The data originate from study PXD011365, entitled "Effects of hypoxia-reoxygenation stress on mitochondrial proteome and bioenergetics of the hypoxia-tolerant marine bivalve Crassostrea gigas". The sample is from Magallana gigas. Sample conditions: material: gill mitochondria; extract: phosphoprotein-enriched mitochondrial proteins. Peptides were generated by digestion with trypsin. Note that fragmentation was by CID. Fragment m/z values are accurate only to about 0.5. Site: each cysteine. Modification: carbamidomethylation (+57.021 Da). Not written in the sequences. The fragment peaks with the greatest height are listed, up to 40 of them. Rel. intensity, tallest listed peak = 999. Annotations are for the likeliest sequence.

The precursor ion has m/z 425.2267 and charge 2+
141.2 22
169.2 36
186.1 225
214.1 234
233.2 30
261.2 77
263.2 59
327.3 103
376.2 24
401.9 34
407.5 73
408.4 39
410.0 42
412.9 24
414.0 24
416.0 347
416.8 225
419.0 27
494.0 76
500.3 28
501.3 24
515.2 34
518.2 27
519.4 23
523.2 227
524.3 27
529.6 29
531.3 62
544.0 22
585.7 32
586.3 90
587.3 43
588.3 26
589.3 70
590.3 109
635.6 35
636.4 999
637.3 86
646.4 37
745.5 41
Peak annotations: 261.2: y2 +NK; 376.2: y3 +D; 523.2: y4 +F; 636.4: y5 +L; 214.1: b2 +NV; 327.3: b3 +L; 589.3: b5 +FD; 186.1: a2; 416.0: precursor-H2O(2+); 524.3: y4 iso1; 637.3: y5 iso1
Suggested sequence: NVLFDNK - probable, 95%
PTMs: none
Calculated monoisotopic mass: 848.4392 Da
Mass error: -0.4 ppm
Share of listed intensity explained: 64%
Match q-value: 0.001
Order not fixed by the main ion series: N1-V2, N6-K7